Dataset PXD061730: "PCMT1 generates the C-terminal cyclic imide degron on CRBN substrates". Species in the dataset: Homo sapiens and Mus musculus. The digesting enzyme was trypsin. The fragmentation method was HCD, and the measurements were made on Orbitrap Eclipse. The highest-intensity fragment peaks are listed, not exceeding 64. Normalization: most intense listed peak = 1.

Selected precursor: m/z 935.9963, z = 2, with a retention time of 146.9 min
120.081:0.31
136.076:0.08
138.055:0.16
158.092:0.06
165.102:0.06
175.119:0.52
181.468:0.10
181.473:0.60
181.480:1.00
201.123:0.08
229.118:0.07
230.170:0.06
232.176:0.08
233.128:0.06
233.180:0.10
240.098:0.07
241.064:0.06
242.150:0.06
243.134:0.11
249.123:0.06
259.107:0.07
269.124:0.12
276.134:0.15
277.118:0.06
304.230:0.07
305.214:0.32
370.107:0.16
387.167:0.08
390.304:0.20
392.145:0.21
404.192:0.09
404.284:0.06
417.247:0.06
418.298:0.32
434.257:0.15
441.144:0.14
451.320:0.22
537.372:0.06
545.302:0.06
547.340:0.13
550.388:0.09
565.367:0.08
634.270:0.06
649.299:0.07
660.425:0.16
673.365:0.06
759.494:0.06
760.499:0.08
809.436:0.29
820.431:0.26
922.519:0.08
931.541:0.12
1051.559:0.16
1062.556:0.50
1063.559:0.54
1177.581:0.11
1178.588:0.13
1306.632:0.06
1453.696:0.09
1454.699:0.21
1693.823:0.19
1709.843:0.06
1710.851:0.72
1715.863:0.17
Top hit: [TMTpro]-LFEDLEFQQLER (prob. 99%)
Modified residues: a TMTpro tag on the N-terminus
Chemical formula: C79[13C]7H132N18[15N]2O26
Monoisotopic mass: 1869.9797 Da
Error: -0.9 ppm
Fragment ions: y8+ iso1 1063.559, y1+ 175.119, y8+ 1062.556, cleaved tag 305.214, b1+ 418.298, imm(F) 120.081, b4+ 809.436, y6+ 820.431, int FED 392.145, a1+ 390.304, b6+ 1051.559, y9+ iso1 1178.588, y9+ 1177.581, y11+ 1453.696, int FQQ 404.192, b2+ 565.367, b5+ 922.519, y4+ 545.302, y10+ 1306.632, y5+ 673.365, y1-NH3+ 158.092, y3+ 417.247, a2+ 537.372